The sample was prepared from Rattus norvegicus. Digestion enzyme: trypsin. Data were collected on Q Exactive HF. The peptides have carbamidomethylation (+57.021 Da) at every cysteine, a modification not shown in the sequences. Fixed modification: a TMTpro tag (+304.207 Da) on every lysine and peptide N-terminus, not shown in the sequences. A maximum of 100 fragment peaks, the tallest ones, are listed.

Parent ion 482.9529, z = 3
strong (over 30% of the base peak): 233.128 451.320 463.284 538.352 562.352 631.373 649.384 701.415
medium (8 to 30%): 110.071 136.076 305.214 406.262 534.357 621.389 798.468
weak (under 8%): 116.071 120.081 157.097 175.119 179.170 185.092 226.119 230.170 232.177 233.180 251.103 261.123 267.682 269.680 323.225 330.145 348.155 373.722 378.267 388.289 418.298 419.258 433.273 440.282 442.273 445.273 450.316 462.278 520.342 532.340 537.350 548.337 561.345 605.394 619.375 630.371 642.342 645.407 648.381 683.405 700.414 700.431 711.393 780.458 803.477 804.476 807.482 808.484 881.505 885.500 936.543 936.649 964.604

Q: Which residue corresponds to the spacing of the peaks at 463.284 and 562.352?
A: Here the gap is 99.068, a match for valine (V) with its residue mass of 99.068.

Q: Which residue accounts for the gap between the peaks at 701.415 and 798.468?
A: The residue matching the gap of 97.053 is proline (P), residue mass 97.053.

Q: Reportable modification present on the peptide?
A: None to report.

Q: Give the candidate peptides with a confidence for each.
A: TGVSPYSK - 99%

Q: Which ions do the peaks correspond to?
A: 451.32 = y1+, 538.35 = y2+, 269.68 = y2++, 701.42 = y3+, 798.47 = y4+, 885.50 = y5+, 406.26 = b1+, 463.28 = b2+, 562.35 = b3+, 649.38 = b4+, 520.34 = y2-H2O+, 683.41 = y3-H2O+, 780.46 = y4-H2O+, 445.27 = b2-H2O+, 631.37 = b4-H2O+, 378.27 = a1+, 534.36 = a3+, 621.39 = a4+, 157.10 = int. GV, 185.09 = int. SP, 233.13 = int. PY-CO, 251.10 = int. YS, 261.12 = int. PY, 330.15 = int. SPY-H2O, 348.16 = int. SPY, 136.08 = Imm-Y, 305.21 = tag ion

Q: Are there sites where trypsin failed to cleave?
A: No missed cleavages.

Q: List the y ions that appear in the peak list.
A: y1, y2, y3, y4 and y5.

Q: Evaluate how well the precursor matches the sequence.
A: The calculated m/z equals 482.9531; accordingly, the error equals -0.5 ppm.